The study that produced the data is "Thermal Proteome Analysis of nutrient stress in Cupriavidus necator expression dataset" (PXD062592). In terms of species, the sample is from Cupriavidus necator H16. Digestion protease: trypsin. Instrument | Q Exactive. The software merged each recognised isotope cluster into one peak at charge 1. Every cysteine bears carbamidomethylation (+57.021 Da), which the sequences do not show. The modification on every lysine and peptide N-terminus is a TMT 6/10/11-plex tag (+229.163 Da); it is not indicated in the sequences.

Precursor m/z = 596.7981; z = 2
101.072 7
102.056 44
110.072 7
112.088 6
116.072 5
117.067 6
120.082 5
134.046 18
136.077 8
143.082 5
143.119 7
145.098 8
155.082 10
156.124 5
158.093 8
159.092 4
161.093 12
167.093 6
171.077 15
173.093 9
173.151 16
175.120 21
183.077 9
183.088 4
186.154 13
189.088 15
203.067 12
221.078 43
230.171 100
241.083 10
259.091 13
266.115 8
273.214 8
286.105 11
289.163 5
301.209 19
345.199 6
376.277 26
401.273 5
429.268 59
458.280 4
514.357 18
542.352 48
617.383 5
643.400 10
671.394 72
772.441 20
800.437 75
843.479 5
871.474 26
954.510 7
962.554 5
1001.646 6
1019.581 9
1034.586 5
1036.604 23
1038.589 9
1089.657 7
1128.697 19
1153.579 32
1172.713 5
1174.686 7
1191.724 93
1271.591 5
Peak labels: {"134.046": "y1 +D", "221.078": "y2 +S", "301.209": "b1 +A", "429.268": "b2 +Q", "542.352": "b3 +I", "671.394": "b4 +E", "800.437": "b5 +E", "871.474": "b6 +A", "203.067": "y2-H2O", "954.510": "b7-H2O", "273.214": "a1", "401.273": "a2", "514.357": "a3", "643.400": "a4", "772.441": "a5", "843.479": "a6", "101.072": "Imm-Q", "102.056": "Imm-E", "230.171": "tag ion"}
Suggested sequence: AQIEEATSD
Chance of being right: 99%
Modifications: only the fixed ones; Calculated monoisotopic mass: 1191.5822 Da; Share of listed intensity explained: 54%; Bonds covered: 8 of 8; Protein: Chaperonin GroEL (groEL, Q0KDR7); Taxon: Cupriavidus necator; Measured neutral mass: 1191.582 Da; Cleavage: one end was not made by the enzyme; Residues the ladder does not order: none